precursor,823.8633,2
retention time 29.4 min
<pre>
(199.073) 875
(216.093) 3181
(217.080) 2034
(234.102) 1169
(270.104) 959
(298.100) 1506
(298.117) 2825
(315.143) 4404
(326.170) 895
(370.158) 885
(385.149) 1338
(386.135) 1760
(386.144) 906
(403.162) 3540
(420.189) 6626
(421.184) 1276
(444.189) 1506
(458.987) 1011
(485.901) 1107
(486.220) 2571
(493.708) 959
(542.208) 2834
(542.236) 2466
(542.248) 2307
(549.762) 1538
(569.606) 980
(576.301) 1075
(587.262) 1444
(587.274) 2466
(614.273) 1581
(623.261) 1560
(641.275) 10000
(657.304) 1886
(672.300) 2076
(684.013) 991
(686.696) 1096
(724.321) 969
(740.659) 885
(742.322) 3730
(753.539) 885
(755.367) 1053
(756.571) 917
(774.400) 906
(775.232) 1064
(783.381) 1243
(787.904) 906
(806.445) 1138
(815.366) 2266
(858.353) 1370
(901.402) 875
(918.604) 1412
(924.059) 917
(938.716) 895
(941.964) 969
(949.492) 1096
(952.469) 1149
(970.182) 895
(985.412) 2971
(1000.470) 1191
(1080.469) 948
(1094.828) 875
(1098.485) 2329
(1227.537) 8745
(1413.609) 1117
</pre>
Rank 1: EGEPEVTDQLEWQS, 99%
Mods: none
Precursor error: +0.8 ppm
Observed mass: 1645.712 Da
Stretches of unproven order: E1-E5, D8-Q9, Q13-S14
Ion assignments:
<pre>
(199.073) 875 ?
(216.093) 3181 ?
(217.080) 2034 y2-NH3
(234.102) 1169 ?
(270.104) 959 ?
(298.100) 1506 b3-H2O
(298.117) 2825 ?
(315.143) 4404 WQ internal
(326.170) 895 PEV internal
(370.158) 885 ?
(385.149) 1338 ?
(386.135) 1760 ?
(386.144) 906 ?
(403.162) 3540 y3-NH3
(420.189) 6626 y3
(421.184) 1276 ?
(444.189) 1506 EWQ internal
(458.987) 1011 ?
(485.901) 1107 ?
(486.220) 2571 DQLE internal
(493.708) 959 ?
(542.208) 2834 b5
(542.236) 2466 ?
(542.248) 2307 ?
(549.762) 1538 ?
(569.606) 980 ?
(576.301) 1075 ?
(587.262) 1444 ?
(587.274) 2466 ?
(614.273) 1581 ?
(623.261) 1560 b6-H2O
(641.275) 10000 b6
(657.304) 1886 ?
(672.300) 2076 ?
(684.013) 991 ?
(686.696) 1096 ?
(724.321) 969 b7-H2O
(740.659) 885 ?
(742.322) 3730 b7
(753.539) 885 ?
(755.367) 1053 ?
(756.571) 917 ?
(774.400) 906 ?
(775.232) 1064 ?
(783.381) 1243 ?
(787.904) 906 ?
(806.445) 1138 ?
(815.366) 2266 ?
(858.353) 1370 ?
(901.402) 875 ?
(918.604) 1412 ?
(924.059) 917 ?
(938.716) 895 ?
(941.964) 969 ?
(949.492) 1096 ?
(952.469) 1149 ?
(970.182) 895 ?
(985.412) 2971 b9
(1000.470) 1191 ?
(1080.469) 948 b10-H2O
(1094.828) 875 ?
(1098.485) 2329 b10
(1227.537) 8745 b11
(1413.609) 1117 b12
</pre>

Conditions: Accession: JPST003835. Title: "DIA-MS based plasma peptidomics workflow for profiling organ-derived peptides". Organism(s): Mus musculus. Sample conditions: material: plasma; extract: endogenous peptide extract. The spectra come from peptides that were not subjected to protease digestion. Spectra from timsTOF HT.